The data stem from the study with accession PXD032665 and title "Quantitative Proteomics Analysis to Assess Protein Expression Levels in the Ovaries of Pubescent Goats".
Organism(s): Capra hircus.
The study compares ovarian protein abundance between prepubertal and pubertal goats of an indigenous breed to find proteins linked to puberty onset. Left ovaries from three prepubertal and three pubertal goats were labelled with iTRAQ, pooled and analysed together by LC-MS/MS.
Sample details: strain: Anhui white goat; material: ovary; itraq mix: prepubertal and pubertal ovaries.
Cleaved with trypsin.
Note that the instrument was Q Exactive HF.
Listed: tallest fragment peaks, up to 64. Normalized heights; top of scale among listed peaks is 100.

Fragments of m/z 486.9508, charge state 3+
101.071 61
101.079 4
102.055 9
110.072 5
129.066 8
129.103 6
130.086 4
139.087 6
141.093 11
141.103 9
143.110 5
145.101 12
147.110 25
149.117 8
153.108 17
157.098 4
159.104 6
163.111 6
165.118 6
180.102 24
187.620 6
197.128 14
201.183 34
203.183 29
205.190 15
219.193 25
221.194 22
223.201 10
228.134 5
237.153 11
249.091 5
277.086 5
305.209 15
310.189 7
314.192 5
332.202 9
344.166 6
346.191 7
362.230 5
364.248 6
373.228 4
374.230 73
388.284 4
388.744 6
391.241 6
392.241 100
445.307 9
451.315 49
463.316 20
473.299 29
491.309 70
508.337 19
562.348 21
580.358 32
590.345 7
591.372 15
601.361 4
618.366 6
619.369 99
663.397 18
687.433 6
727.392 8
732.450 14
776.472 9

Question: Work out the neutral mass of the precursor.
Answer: Computed: 1457.831 Da. Method: (m/z − 1.00728) × 3.

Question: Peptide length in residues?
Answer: Its length is 7 residues.

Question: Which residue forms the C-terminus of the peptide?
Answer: K, lysine.

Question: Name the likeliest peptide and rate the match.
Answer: [iTRAQ8plex]-SVQLM[Oxidation]EK[iTRAQ8plex]
How sure: 99%

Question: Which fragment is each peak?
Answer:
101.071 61 Q immonium
101.079 4 ?
102.055 9 E immonium
110.072 5 ?
129.066 8 ?
129.103 6 ?
130.086 4 ?
139.087 6 ?
141.093 11 ?
141.103 9 ?
143.110 5 ?
145.101 12 ?
147.110 25 ?
149.117 8 ?
153.108 17 ?
157.098 4 ?
159.104 6 ?
163.111 6 ?
165.118 6 ?
180.102 24 ?
187.620 6 ?
197.128 14 ?
201.183 34 ?
203.183 29 ?
205.190 15 ?
219.193 25 ?
221.194 22 ?
223.201 10 ?
228.134 5 internal VQ
237.153 11 ?
249.091 5 ?
277.086 5 internal M[Oxidation]E
305.209 15 whole tag
310.189 7 ?
314.192 5 ?
332.202 9 ?
344.166 6 ?
346.191 7 ?
362.230 5 ?
364.248 6 a(1)
373.228 4 ?
374.230 73 ?
388.284 4 ?
388.744 6 ?
391.241 6 ?
392.241 100 b(1)
445.307 9 ?
451.315 49 y(1)
463.316 20 a(2)
473.299 29 b(2)-18
491.309 70 b(2)
508.337 19 ?
562.348 21 y(2)-18
580.358 32 y(2)
590.345 7 ?
591.372 15 a(3)
601.361 4 b(3)-18
618.366 6 ?
619.369 99 b(3)
663.397 18 y(3)-64
687.433 6 ?
727.392 8 y(3)
732.450 14 b(4)
776.472 9 y(4)-64

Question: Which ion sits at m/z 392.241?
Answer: m/z 392.241 is assigned as b(1), that is, the first residue (S), charge 1+.

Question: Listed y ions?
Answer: y1, y2 and y3.

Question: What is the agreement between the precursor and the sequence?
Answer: By calculation the m/z is 486.9531, which means an error of -4.6 ppm.

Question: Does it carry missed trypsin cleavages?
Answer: No missed cleavages.